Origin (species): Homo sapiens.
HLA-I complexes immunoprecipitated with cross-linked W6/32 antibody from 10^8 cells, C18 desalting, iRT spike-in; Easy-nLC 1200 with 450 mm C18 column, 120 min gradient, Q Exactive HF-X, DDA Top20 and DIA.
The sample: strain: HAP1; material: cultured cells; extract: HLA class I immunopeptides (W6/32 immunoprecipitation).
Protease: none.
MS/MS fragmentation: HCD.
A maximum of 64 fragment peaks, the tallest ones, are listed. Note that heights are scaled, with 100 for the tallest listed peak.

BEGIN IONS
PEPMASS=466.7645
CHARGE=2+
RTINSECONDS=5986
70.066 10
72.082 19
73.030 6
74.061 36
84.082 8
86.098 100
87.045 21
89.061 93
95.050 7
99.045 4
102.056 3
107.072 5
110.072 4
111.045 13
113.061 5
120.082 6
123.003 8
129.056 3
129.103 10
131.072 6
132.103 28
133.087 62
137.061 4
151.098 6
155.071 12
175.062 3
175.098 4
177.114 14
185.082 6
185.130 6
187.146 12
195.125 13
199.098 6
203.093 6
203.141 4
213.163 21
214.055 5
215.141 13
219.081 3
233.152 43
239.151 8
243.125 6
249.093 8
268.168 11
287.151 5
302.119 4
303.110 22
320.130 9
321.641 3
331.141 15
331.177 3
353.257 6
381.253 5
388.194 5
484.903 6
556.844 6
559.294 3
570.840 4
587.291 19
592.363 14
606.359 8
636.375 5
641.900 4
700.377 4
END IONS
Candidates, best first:
* TM(+15.99)APGLITL - 0.99
Formula: C41H73N9O13S
Calculated mass: 931.5049 Da
Explained intensity: 36%
Backbone bonds with an ion: 5 of 8
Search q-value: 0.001
Protein: Bifunctional 3'-phosphoadenosine 5'-phosphosulfate synthase 1 (PAPSS1, O43252)
Residues: 547-555
Observed mass: 931.514 Da
Fragment matches: y1 +L = 132.103 | y2 +T = 233.152 | b2 +TM(+15.99) = 249.093 | b3 +A = 320.130 | b6 +PGL = 587.291 | b7 +I = 700.377 | y2-18 = 215.141 | b3-18 = 302.119 | b7-64 = 636.375 | a1 = 74.061 | a6 = 559.294 | internal PGL = 268.168 | internal PGLI = 381.253 | P immonium = 70.066 | L/I immonium = 86.098